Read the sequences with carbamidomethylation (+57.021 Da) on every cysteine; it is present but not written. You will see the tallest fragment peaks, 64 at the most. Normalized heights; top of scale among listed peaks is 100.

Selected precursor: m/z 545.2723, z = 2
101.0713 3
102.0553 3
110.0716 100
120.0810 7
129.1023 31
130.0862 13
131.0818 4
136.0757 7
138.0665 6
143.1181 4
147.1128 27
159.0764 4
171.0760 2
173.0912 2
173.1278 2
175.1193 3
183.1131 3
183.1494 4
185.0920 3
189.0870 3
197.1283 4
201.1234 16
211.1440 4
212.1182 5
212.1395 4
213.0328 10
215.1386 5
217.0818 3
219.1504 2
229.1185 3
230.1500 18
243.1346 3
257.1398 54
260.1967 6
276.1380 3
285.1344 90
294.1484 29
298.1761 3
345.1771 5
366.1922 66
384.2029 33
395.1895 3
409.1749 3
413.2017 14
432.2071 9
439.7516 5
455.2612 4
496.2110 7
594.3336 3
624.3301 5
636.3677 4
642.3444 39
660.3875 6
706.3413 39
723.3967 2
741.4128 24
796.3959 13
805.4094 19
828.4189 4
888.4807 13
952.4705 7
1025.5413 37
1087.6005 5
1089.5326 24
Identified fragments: y1 +K = 147.1128, y2 +M(ox) = 294.1484, y3 +D = 409.1749, y4 +S = 496.2110, y6 +PL = 706.3413, y7 +V = 805.4094, y8 +F = 952.4705, b2 +HF = 285.1344, b3 +V = 384.2029, b5 +PL = 594.3336, b7 +SD = 796.3959, y1-H2O = 129.1023, y1-NH3 = 130.0862, y2-CH4SO = 230.1500, y2-H2O = 276.1380, y3-CH4SO = 345.1771, y4-CH4SO = 432.2071, y6-CH4SO = 642.3444, y7-CH4SO = 741.4128, y8-CH4SO = 888.4807, b3-H2O = 366.1922, a2 = 257.1398, prec = 1089.5326, LS-CO internal = 173.1278, LS-H2O internal = 183.1131, PL-CO internal = 183.1494, VP internal = 197.1283, LS internal = 201.1234, PL internal = 211.1440, PLS internal = 298.1761, PLSD internal = 413.2017, Imm-H = 110.0716, Imm-F = 120.0810
Best match: HFVPLSDM(ox)K (prob. 0.99)
Calculated mass: 1088.5325 Da; Backbone bonds with an ion: 7 of 8; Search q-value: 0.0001; Source protein: Titin isoform X1 (ttn.2, A0AC58GHF7); Protein positions: 30692-30700; Organism: Danio rerio

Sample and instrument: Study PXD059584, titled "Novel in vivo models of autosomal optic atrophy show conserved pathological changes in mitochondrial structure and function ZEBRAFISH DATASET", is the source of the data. Sampled organism(s): Danio rerio. The study tests how loss of Opa1, the gene behind autosomal optic atrophy, affects mitochondrial proteins in vivo, using zebrafish opa1 crispant larvae. Heads of opa1 crispant and buffer-injected control larvae at about 123 hours post fertilisation were compared by label-free proteomics. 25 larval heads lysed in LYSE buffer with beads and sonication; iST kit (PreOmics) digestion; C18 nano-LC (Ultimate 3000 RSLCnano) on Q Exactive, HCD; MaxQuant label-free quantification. Sample details: material: larval heads. The peptides result from digestion with trypsin. Spectra were acquired on Q Exactive. The software merged each recognised isotope cluster into one peak at charge 1.